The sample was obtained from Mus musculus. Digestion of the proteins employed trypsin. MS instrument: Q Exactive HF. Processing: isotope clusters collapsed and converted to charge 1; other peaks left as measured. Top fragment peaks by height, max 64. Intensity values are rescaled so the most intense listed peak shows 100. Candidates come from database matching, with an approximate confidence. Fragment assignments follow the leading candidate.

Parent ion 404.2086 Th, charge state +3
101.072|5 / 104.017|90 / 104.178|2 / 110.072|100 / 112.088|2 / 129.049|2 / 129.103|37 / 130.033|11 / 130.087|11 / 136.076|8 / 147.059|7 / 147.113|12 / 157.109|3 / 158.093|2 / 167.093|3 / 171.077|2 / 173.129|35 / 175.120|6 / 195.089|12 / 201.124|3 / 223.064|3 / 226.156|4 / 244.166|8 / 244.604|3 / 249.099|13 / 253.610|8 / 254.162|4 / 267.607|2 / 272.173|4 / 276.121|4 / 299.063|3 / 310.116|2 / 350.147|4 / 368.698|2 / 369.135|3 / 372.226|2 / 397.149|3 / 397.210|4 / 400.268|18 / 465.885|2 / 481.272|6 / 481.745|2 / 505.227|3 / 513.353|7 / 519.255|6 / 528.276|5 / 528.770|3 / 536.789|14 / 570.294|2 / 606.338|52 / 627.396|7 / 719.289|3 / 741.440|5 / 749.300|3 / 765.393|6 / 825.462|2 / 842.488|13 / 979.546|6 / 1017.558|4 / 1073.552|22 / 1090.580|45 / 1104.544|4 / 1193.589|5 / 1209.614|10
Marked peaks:
m/z 147.113: y1 +K
m/z 244.166: y2 +P
m/z 400.268: y3 +R
m/z 513.353: y4 +L
m/z 627.396: y5 +N
m/z 741.440: y6 +N
m/z 842.488: y7 +T
m/z 979.546: y8 +H
m/z 369.135: b3 +C(+71.04)GH
m/z 129.103: y1-H2O
m/z 130.087: y1-NH3
m/z 226.156: y2-H2O
m/z 825.462: y7-NH3
m/z 481.272: y8-H2O++
m/z 147.059: a1
m/z 110.072: H immonium
m/z 112.088: R-NH3 immonium
Proposed peptide: C(+71.04)GHTNNLRPK
Probability: 70%
Alternatives: none of these, 30%